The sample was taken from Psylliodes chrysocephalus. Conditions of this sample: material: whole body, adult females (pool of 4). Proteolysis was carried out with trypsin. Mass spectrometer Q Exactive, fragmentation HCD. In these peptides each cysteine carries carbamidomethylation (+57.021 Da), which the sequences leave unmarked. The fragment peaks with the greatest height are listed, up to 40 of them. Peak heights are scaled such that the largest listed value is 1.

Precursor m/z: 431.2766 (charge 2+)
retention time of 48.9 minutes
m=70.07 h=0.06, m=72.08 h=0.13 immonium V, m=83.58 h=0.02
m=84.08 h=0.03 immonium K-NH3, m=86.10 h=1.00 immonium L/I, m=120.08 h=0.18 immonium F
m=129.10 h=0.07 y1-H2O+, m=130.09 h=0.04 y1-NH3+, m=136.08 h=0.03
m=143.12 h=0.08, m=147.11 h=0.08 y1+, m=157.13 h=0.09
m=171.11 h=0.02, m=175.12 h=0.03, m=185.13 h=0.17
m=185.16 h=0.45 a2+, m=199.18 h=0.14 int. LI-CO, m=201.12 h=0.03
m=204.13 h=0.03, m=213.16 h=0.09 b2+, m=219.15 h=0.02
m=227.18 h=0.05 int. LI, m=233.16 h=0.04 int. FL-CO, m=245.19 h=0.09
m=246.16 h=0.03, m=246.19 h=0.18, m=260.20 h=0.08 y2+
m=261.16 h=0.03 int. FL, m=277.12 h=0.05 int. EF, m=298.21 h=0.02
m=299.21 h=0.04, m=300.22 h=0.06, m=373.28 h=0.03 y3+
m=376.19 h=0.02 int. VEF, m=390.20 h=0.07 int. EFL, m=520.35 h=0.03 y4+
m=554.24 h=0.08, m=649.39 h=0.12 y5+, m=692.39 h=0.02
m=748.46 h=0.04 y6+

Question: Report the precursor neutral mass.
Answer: 860.539 Da, where the mass equals 2 times (m/z − 1.00728).

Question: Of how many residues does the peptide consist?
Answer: Its length is 7 residues.

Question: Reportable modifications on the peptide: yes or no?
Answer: No, there is none to report.

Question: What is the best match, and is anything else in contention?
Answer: LVEFLIK, almost certain, 98%

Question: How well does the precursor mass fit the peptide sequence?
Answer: That is an error of +1.7 ppm, since the calculated m/z is 431.2758.

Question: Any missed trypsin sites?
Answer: No site was missed.

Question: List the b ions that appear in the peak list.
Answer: b2.

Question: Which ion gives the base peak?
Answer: You are looking at immonium L/I at m/z 86.10, which corresponds to the immonium ion of leucine or isoleucine.